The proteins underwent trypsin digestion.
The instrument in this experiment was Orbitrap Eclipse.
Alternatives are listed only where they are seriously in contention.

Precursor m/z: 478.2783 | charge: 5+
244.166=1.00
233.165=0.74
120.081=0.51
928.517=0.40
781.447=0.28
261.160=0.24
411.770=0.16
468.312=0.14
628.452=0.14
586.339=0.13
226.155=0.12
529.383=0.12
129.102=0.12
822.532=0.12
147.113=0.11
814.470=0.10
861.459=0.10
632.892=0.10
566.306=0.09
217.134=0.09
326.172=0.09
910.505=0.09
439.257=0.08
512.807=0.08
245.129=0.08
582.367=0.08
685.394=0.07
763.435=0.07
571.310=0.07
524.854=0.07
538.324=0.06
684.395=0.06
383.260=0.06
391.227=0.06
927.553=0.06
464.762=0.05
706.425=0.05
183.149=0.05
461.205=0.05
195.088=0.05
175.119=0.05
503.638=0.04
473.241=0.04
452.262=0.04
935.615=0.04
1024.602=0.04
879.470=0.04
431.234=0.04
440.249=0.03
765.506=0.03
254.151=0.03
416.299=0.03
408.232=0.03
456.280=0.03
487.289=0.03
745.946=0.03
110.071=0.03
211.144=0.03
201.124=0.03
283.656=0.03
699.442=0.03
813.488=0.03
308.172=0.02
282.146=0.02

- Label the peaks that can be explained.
  120.081 = immonium F | 411.770 = y7^2 | 468.312 = y8^2 | 628.452 = y5 | 529.383 = y4 | 822.532 = y7 | 861.459 = b8-18 | 632.892 = y11^2 | 566.306 = b5-18 | 582.367 = y10^2 | 524.854 = y9^2 | 383.260 = y6^2 | 706.425 = y12^2 | 461.205 = internal PFTD | 175.119 = y1 | 503.638 = y13^3 | 452.262 = internal RPPT | 935.615 = y8 | 879.470 = b8 | 431.234 = b8-18^2 | 765.506 = y6 | 416.299 = y3 | 745.946 = y13-18^2 | 110.071 = immonium H | 283.656 = b5-18^2 | 308.172 = internal LGH | 282.146 = b3-18

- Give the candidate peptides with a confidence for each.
  EGLQRPPTPFTDLLGHVLLKR
Confidence in the match: 0.99

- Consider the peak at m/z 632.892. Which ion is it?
  At m/z 632.892: y11^2, corresponding to the last 11 residues (TDLLGHVLLKR), charge 2+.

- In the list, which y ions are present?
  y1, y3, y4, y5, y6, y7, y8, y9, y10, y11, y12 and y13.

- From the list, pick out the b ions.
  b8.